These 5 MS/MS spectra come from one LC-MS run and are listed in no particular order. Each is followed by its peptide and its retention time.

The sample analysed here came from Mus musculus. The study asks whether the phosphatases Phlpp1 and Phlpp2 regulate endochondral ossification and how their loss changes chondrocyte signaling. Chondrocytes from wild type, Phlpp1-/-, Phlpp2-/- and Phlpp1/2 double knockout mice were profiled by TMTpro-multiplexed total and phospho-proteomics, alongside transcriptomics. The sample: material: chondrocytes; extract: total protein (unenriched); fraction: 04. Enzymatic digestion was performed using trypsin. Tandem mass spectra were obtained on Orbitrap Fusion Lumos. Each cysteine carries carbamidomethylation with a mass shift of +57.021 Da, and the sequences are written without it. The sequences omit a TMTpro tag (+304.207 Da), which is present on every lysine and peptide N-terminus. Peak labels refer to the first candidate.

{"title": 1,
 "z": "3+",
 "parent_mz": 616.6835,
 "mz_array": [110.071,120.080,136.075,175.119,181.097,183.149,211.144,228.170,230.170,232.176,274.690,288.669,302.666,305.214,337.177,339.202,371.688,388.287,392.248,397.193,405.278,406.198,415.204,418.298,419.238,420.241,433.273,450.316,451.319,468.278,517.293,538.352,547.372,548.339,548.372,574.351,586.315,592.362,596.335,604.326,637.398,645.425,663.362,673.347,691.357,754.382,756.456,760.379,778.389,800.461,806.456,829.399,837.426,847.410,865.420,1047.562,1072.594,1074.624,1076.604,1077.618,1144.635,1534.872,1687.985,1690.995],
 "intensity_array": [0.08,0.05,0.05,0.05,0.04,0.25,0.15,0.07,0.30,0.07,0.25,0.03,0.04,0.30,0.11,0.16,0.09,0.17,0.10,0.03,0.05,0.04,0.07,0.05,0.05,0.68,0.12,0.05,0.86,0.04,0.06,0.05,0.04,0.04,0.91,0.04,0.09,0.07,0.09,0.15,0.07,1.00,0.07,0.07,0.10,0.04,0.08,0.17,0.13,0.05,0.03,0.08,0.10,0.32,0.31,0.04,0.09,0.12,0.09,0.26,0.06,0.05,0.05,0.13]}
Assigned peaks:
y1: 451.319
y2: 548.372
y2 2+: 274.690
y3: 645.425
b1: 420.241
b2: 517.293
b3: 604.326
b4: 691.357
b5: 778.389
b6: 865.420
y4-NH3: 756.456
b3-H2O: 586.315
b4-H2O: 673.347
b5-H2O: 760.379
b6-H2O: 847.410
a1: 392.248
a4: 663.362
a6: 837.426
PL-CO internal: 183.149
PL internal: 211.144
PLQ internal: 339.202
intact tag: 305.214
Possible identities:
  DPSSSSPLQPPK	high, 99%
Retention time: 64.6 min

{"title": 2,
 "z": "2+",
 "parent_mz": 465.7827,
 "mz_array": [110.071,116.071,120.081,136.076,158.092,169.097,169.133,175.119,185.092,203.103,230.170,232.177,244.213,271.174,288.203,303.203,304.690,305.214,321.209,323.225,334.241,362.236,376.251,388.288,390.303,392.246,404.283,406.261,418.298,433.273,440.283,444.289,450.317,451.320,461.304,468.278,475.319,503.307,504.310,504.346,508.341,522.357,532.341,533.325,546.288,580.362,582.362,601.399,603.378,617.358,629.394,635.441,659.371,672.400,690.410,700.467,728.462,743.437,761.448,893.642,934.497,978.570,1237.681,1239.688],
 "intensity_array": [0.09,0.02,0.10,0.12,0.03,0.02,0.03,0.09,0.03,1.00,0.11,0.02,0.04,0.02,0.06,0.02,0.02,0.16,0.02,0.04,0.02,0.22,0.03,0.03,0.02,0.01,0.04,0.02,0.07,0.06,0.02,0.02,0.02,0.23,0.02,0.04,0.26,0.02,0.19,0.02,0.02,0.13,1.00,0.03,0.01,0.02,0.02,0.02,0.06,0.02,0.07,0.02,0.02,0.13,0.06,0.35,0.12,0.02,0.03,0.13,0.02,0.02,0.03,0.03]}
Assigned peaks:
y2: 203.103
b1: 362.236
b2: 475.319
b3: 532.341
b4: 629.394
b5: 728.462
y2-H2O: 185.092
a1: 334.241
a3: 504.346
a4: 601.399
a5: 700.467
intact tag: 305.214
Possible identities:
  GLGPVPS	fairly high, 85%
Retention time: 69.0 min

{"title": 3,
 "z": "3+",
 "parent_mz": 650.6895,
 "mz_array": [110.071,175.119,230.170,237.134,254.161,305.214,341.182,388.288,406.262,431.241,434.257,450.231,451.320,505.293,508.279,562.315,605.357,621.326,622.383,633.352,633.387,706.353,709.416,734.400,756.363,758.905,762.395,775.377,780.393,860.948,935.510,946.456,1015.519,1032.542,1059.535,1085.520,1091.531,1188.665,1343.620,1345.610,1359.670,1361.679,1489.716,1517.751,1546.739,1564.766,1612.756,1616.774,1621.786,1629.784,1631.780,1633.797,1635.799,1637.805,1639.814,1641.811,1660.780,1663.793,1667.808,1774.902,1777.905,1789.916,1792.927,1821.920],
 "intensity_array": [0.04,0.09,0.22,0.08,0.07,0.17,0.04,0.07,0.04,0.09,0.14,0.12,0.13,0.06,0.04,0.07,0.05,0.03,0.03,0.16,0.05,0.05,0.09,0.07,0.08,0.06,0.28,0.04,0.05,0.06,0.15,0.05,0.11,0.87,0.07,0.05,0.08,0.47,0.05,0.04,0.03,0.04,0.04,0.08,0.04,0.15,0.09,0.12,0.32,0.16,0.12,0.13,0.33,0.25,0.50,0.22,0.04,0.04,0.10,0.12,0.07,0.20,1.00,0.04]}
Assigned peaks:
y1: 451.320
y3: 622.383
y4: 709.416
y6: 935.510
y8: 1188.665
y12 2+: 758.905
b1: 434.257
b2: 505.293
b3: 562.315
b4: 633.352
b5: 762.395
b7 2+: 508.279
b9 2+: 621.326
y3-NH3: 605.357
a1: 406.262
a5: 734.400
intact tag: 305.214
Possible identities:
  EAGAEPRPESGNK	high, 99%
Retention time: 34.4 min

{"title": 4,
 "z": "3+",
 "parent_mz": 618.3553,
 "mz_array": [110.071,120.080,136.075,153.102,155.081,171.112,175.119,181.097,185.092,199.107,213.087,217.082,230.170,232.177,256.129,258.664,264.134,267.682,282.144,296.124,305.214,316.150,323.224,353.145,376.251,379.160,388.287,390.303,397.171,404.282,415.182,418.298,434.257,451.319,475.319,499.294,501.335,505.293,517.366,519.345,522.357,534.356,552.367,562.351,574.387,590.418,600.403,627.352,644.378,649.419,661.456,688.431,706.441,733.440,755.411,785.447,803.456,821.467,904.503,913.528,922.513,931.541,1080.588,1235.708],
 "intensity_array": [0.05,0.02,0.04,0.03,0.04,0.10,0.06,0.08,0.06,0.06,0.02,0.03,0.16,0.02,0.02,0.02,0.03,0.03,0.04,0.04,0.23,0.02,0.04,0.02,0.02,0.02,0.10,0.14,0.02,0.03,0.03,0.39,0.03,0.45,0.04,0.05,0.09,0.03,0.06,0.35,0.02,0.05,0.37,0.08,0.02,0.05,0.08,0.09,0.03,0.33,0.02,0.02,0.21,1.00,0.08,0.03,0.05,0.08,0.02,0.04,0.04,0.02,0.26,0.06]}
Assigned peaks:
y1: 451.319
y2: 552.367
y3: 649.419
y4: 706.441
y5: 821.467
y6: 922.513
b1: 418.298
b2: 519.345
b4: 733.440
b6: 931.541
y2-H2O: 534.356
y2-H2O 2+: 267.682
y4-H2O: 688.431
y5-H2O: 803.456
y6-H2O: 904.503
b2-H2O: 501.335
b3-H2O: 600.403
b6-H2O: 913.528
a1: 390.303
a3: 590.418
GP internal: 155.081
PT-CO internal: 171.112
PT-H2O internal: 181.097
DP-CO internal: 185.092
PT internal: 199.107
DP internal: 213.087
TD internal: 217.082
GPT internal: 256.129
TVD internal: 316.150
DPTT internal: 415.182
intact tag: 305.214
Possible identities:
  ITVDPTTDGPTK	high, 99%
Retention time: 70.7 min

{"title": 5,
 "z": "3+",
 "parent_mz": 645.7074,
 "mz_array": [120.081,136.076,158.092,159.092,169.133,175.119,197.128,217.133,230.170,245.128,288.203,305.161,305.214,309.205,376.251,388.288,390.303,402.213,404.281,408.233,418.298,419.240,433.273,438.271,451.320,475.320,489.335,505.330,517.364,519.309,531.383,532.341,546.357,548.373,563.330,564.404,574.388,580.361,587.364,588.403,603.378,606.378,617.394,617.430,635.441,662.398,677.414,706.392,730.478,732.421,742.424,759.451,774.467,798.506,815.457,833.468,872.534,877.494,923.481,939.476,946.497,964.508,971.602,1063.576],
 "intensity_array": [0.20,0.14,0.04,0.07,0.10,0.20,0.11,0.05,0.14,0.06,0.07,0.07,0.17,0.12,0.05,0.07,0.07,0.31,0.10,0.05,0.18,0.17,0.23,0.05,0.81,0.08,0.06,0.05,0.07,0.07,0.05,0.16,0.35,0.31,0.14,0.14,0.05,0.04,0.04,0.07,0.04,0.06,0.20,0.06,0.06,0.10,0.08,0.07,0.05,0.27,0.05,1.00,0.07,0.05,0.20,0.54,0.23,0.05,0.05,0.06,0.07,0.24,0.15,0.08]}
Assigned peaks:
y1: 175.119
y4: 563.330
y5: 662.398
y6: 759.451
y7: 872.534
y8: 971.602
b1: 433.273
b2: 546.357
b3: 617.394
b4: 732.421
b5: 833.468
b6: 964.508
b7: 1063.576
y1-NH3: 158.092
y2-NH3: 305.161
y6-NH3: 742.424
b5-H2O: 815.457
b6-H2O: 946.497
PV-CO internal: 169.133
PV internal: 197.128
PVIQ internal: 438.271
imm F: 120.081
intact tag: 305.214
Possible identities:
  QLADTMVLPVIQFR	high, 99%
Retention time: 117.6 min